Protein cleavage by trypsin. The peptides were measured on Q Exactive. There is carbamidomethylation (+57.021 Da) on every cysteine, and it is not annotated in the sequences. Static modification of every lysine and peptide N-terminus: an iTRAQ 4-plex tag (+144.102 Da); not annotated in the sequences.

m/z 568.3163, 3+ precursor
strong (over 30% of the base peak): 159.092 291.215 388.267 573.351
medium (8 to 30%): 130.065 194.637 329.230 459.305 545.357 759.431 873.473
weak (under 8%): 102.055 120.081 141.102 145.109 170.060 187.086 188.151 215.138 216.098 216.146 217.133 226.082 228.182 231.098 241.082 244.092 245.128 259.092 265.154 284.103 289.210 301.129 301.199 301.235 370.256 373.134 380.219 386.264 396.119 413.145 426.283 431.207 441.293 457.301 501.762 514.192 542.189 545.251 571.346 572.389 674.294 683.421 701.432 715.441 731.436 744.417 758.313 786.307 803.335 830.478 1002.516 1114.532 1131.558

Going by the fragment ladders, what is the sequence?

Precursor m/z 568.3163, charge 3+, neutral mass 1701.927 Da.

y series, reading in from the C-terminus, initial value water plus a proton (19.018):
y1 291.215: +272.197 = K(+144.10)
y2 388.267: +97.052 = P
y3 459.305: +71.038 = A
y4 572.389: +113.084 = L/I
y5 701.432: +129.043 = E
y6 830.478: +129.046 = E
The gap from the last y ion to the whole peptide (MH+) is 872.46, which corresponds to a gap that this step does not resolve

b ladder (N-terminus first), start = proton (1.007):
b1 216.146: +215.139 = A with the terminal +144.10
b2 329.230: +113.084 = L/I
b3 426.283: +97.053 = P
b4 573.351: +147.068 = F
b5 759.431: +186.080 = W
b6 873.473: +114.042 = N
b7 1002.516: +129.043 = E
b8 1131.558: +129.042 = E

The matching sequence is ALPFWNEEIAPK, which has a calculated mass of 1701.933 Da. The mass differences alone cannot distinguish L from I.

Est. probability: 99%
Ions assigned: y_2 at 388.27, b_4 at 573.35, y_1 at 291.22, Imm-W at 159.09, y_3 at 459.31, b_2 at 329.23, a_4 at 545.36, y_2^2 at 194.64, b_6 at 873.47, b_5 at 759.43, a_5 at 731.44, y_4 at 572.39, int(NE) at 244.09, b_1 at 216.15, b_3 at 426.28, b_8 at 1131.56, b_7 at 1002.52, int(NE-H2O) at 226.08, Imm-E at 102.06, y_5 at 701.43, int(WN) at 301.13, tag ion at 145.11, int(PFWN) at 545.25, int(PF) at 245.13, y_3-H2O at 441.29, int(EE) at 259.09, int(PFWNE) at 674.29, Imm-F at 120.08, int(PF-CO) at 217.13, int(NEE) at 373.13, int(EE-H2O) at 241.08, int(PFW) at 431.21, y_5-H2O at 683.42, a_2 at 301.24, y_2-H2O at 370.26, b_8-NH3 at 1114.53, int(PFWNEE) at 803.34, y_6 at 830.48, int(NE-CO) at 216.10, a_1 at 188.15, int(EE-CO) at 231.10